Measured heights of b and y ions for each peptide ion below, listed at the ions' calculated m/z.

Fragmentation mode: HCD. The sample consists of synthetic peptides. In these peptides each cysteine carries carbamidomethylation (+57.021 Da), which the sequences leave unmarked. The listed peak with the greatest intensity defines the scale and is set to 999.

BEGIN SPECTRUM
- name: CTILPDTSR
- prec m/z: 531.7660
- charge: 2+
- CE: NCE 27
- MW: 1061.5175
mass & I(rel) & ion \\
175.119 & 10 & y1 \\
262.086 & 270 & b2 \\
288.143 & 40 & y5^2 \\
344.685 & 20 & y6^2 \\
363.199 & 90 & y3 \\
375.170 & 360 & b3 \\
478.226 & 20 & y4 \\
488.254 & 90 & b4 \\
575.278 & 999 & y5 \\
688.362 & 420 & y6 \\
801.446 & 390 & y7 \\
902.494 & 50 & y8 \\
END SPECTRUM

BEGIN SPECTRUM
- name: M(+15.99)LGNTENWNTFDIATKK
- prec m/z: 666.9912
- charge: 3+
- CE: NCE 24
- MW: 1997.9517
mass & I(rel) & ion \\
147.113 & 32 & y1 \\
261.127 & 254 & b2 \\
318.148 & 32 & b3 \\
376.255 & 32 & y3 \\
411.740 & 16 & y7^2 \\
432.191 & 32 & b4 \\
447.293 & 63 & y4 \\
462.263 & 48 & y8^2 \\
519.285 & 48 & y9^2 \\
533.239 & 32 & b5 \\
560.377 & 63 & y5 \\
612.325 & 48 & y10^2 \\
662.281 & 16 & b6 \\
669.346 & 79 & y11^2 \\
675.404 & 95 & y6 \\
733.867 & 79 & y12^2 \\
776.324 & 63 & b7 \\
784.391 & 127 & y13^2 \\
822.472 & 111 & y7 \\
841.413 & 143 & y14^2 \\
869.923 & 999 & y15^2 \\
923.520 & 95 & y8 \\
926.465 & 127 & y16^2 \\
1037.563 & 111 & y9 \\
1223.642 & 32 & y10 \\
1337.685 & 16 & y11 \\
END SPECTRUM

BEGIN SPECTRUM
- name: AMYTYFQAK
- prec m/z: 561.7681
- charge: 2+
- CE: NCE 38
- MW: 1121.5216
mass & I(rel) & ion \\
147.113 & 240 & y1 \\
203.085 & 569 & b2 \\
218.150 & 559 & y2 \\
328.674 & 10 & y5^2 \\
346.208 & 539 & y3 \\
366.148 & 40 & b3 \\
467.196 & 50 & b4 \\
493.277 & 999 & y4 \\
656.340 & 719 & y5 \\
757.388 & 709 & y6 \\
920.451 & 360 & y7 \\
1051.492 & 20 & y8 \\
END SPECTRUM

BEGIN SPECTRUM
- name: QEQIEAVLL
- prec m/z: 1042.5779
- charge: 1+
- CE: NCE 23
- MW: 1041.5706
mass & I(rel) & ion \\
258.108 & 20 & b2 \\
386.167 & 90 & b3 \\
499.251 & 130 & b4 \\
544.334 & 10 & y5 \\
628.294 & 150 & b5 \\
699.331 & 350 & b6 \\
785.477 & 20 & y7 \\
798.399 & 999 & b7 \\
911.483 & 549 & b8 \\
END SPECTRUM